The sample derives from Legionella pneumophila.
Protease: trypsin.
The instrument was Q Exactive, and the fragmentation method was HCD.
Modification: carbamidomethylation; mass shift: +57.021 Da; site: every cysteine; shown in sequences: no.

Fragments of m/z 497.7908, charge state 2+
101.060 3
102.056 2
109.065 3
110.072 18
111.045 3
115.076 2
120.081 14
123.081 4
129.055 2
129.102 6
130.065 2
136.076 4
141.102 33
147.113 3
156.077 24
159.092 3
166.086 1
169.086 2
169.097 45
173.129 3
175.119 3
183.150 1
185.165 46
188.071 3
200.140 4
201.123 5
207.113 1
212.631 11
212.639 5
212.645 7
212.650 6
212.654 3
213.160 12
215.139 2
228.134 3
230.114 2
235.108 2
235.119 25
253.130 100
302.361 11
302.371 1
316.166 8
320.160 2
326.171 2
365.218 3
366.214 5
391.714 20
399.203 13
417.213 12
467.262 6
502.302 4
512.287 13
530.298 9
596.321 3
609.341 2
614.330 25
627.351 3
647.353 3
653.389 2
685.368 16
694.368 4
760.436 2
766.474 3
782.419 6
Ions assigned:
y_1	156.08
y_2	253.13
y_3	366.21
y_4	467.26
y_5	614.33
y_6	685.37
y_7	782.42
y_7++	391.71
b_2	213.16
y_2-H2O	235.12
y_5-H2O	596.32
a_2	185.17
int. PA-CO	141.10
int. PA	169.10
int. TI	215.14
int. PAF	316.17
int. AFT	320.16
int. PAFT	417.21
int. PAFTI	530.30
int. PAFTIP	627.35
immonium H	110.07
immonium F	120.08
Peptide candidates:
1. LVPAFTIPH (confident)
Elemental formula: C49H75N11O11 | Explained intensity: 73% | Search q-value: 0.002 | Measured neutral mass: 993.567 Da | Residues the ladder does not order: L1-V2